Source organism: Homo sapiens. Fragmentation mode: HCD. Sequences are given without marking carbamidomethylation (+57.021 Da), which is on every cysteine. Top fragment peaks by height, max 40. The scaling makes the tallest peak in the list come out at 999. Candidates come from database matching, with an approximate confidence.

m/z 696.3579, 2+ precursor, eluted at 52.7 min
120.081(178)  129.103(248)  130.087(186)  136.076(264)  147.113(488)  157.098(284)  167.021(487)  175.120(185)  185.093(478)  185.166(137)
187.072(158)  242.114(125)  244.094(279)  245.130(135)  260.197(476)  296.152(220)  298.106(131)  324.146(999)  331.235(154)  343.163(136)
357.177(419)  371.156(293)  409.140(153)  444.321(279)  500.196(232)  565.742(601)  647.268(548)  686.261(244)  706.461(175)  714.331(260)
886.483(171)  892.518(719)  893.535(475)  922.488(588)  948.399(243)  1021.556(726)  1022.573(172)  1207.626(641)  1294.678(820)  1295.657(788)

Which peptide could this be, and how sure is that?
* PSGEEGEYVLALK - 99%

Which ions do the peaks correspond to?
129.103 = y1-H2O; 130.087 = y1-NH3; 136.076 = Imm-Y; 147.113 = y1; 157.098 = a2; 185.093 = b2; 187.072 = internal GE; 242.114 = b3; 260.197 = y2; 331.235 = y3; 343.163 = a4; 371.156 = b4; 444.321 = y4; 500.196 = b5; 686.261 = b7; 706.461 = y6; 892.518 = y8; 948.399 = b9; 1021.556 = y9; 1207.626 = y11